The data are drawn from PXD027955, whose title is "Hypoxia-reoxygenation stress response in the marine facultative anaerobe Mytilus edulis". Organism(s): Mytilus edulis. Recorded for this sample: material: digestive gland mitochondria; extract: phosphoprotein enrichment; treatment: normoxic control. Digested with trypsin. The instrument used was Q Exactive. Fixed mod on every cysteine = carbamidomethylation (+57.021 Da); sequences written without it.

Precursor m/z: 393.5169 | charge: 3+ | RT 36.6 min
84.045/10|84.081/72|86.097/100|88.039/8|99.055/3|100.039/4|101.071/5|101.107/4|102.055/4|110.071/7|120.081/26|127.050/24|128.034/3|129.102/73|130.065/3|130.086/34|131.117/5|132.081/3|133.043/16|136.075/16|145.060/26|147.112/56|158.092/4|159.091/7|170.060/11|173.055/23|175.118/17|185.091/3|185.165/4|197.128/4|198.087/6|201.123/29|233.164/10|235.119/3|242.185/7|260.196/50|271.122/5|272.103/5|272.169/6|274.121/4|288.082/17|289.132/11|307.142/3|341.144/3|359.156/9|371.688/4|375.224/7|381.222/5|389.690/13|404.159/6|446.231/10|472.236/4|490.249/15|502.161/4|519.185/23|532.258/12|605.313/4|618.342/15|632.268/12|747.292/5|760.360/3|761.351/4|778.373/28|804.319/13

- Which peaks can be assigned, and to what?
  147.112	y1 +K
260.196	y2 +L
375.224	y3 +D
490.249	y4 +D
804.319	b6
129.102	y1-H2O
130.086	y1-NH3
242.185	y2-H2O
472.236	y4-H2O
101.107	a1
84.081	immonium K-NH3
86.097	immonium L/I
88.039	immonium D
136.075	immonium Y

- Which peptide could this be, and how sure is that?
  * KYSM(+15.99)YDDLK | 0.95

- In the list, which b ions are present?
  b6.